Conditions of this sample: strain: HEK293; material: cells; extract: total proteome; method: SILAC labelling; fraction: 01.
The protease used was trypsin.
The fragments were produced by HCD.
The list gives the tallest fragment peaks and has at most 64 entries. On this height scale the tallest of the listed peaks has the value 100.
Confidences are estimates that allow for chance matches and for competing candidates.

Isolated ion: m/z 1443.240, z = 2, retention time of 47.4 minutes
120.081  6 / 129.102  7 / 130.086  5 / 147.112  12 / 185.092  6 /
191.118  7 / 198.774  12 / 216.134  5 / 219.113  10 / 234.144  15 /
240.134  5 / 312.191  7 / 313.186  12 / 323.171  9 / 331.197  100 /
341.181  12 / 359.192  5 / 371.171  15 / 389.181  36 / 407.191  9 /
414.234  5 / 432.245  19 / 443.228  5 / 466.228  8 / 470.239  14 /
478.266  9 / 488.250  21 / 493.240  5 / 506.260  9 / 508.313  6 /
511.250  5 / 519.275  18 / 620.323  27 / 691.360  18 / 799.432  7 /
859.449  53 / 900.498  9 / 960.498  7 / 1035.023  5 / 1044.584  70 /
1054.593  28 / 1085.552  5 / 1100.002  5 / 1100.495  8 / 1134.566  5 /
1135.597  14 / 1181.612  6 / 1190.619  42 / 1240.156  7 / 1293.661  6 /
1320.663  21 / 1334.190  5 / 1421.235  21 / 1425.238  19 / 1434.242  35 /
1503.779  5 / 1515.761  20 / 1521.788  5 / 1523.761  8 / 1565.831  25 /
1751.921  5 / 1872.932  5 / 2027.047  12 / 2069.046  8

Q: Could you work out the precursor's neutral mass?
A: Evaluating 2 × (m/z − 1.00728) gives 2884.465 Da.

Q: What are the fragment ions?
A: imm F (120.081) | y1-H2O (129.102) | y1-NH3 (130.086) | y1 (147.112) | internal PS (185.092) | a2 (191.118) | y2-H2O (216.134) | b2 (219.113) | y2 (234.144) | internal PAA (240.134) | internal PLT (312.191) | y3-H2O (313.186) | y3 (331.197) | internal TPAA (341.181) | b4-H2O (389.181) | b4 (407.191) | y4-H2O (414.234) | y4 (432.245) | a5 (478.266) | b5-H2O (488.250) | b5 (506.260) | internal PLTPV (508.313) | y5 (519.275) | y6 (620.323) | y7 (691.360) | b8-H2O (799.432) | y9 (859.449) | y10 (960.498) | y21^2+ (1035.023) | y22^2+ (1085.552) | y12 (1134.566) | y24-H2O^2+ (1181.612) | y24^2+ (1190.619) | y25^2+ (1240.156) | y14 (1320.663) | y27^2+ (1334.190) | p-H2O^2+ (1434.242) | b15 (1565.831) | b17 (1751.921) | y19 (1872.932) | b20 (2027.047) | y21 (2069.046)

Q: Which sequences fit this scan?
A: AFSTVPLTPVPRPSDSVSSTPAATSTPSK [99%]

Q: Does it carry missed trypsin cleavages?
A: Missed sites: 0.

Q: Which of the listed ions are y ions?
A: y1, y2, y3, y4, y5, y6, y7, y9, y10, y12, y14, y19, y21, y22, y24, y25 and y27.